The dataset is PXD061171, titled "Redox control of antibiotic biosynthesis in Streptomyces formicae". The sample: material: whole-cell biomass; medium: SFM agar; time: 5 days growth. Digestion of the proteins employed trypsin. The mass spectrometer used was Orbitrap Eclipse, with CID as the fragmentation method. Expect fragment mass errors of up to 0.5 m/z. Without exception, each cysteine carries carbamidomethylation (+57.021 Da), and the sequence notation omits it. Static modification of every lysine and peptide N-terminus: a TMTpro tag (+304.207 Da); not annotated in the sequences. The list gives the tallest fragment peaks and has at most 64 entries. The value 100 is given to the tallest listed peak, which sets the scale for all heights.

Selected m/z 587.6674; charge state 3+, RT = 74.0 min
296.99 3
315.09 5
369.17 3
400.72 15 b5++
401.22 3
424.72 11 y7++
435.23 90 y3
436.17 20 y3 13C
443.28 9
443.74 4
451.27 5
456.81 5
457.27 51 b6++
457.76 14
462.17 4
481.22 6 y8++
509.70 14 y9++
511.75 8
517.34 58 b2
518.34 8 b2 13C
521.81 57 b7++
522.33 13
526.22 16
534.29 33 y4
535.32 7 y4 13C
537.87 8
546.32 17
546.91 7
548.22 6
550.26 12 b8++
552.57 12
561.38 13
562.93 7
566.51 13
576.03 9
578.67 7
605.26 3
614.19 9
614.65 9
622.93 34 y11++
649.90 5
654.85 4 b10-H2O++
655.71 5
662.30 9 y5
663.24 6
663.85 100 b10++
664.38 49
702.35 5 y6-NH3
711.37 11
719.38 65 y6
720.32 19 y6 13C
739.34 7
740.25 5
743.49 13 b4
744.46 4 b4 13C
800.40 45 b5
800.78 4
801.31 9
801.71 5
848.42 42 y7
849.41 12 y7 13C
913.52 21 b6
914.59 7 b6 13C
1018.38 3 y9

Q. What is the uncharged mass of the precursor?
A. The m/z less the proton mass (1.00728), all multiplied by 3, is 1759.980 Da.

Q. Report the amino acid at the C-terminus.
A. That is arginine (R).

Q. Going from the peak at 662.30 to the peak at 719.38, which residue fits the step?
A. A gap of 57.08 fits glycine (G), residue mass 57.02.

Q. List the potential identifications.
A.
- LVPEGIEGQVPYR	99%

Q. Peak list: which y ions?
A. y3, y4, y5, y6, y7, y8, y9 and y11.

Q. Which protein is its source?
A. Inosine-5'-monophosphate dehydrogenase (guaB, A0A291QED6), residues 426 to 438.

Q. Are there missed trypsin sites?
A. No, none.

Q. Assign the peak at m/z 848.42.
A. Ion y7 is the peak at m/z 848.42: the last 7 residues (EGQVPYR), charge 1+.